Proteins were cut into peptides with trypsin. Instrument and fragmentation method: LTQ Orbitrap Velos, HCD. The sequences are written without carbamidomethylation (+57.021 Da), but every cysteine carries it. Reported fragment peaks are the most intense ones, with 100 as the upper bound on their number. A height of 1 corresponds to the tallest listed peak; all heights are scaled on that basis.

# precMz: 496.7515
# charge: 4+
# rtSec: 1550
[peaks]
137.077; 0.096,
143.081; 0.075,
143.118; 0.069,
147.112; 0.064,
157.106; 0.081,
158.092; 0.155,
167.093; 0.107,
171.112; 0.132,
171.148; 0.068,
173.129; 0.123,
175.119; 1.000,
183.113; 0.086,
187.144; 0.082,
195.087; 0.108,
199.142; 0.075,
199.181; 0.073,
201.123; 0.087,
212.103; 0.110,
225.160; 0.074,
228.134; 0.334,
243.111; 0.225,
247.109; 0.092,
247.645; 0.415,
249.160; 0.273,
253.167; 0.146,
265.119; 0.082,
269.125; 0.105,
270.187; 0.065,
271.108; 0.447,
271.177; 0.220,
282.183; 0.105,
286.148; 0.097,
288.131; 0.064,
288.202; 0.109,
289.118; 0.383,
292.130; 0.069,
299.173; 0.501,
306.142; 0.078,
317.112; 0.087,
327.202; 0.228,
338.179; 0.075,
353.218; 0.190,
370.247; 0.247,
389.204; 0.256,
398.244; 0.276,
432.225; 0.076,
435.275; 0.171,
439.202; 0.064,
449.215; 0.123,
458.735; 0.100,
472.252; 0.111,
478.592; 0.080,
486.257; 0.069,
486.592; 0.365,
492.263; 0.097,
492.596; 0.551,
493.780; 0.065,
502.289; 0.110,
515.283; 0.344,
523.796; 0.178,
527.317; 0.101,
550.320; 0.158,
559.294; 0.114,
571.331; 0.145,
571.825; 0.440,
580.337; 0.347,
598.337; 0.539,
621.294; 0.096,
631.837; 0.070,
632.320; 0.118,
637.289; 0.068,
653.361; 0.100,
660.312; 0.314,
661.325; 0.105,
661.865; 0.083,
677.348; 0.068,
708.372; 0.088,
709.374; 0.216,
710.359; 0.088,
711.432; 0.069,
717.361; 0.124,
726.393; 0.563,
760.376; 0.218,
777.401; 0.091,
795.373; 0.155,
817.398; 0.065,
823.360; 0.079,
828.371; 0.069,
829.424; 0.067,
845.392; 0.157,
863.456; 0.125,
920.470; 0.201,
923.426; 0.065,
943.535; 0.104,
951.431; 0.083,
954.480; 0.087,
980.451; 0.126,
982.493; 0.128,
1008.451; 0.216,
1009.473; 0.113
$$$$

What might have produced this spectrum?
LYERPNYQGHQYFLR (secure)

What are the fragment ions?
y_1-NH3 (158.092) | y_1 (175.119) | a_2 (249.160) | y_2-NH3 (271.177) | y_2 (288.202) | y_6²⁺ (432.225) | y_3 (435.275) | internal YER (449.215) | y_4 (598.337) | b_10-NH3²⁺ (621.294) | y_5-NH3 (709.374) | y_5 (726.393) | y_6 (863.456) | y_7 (920.470)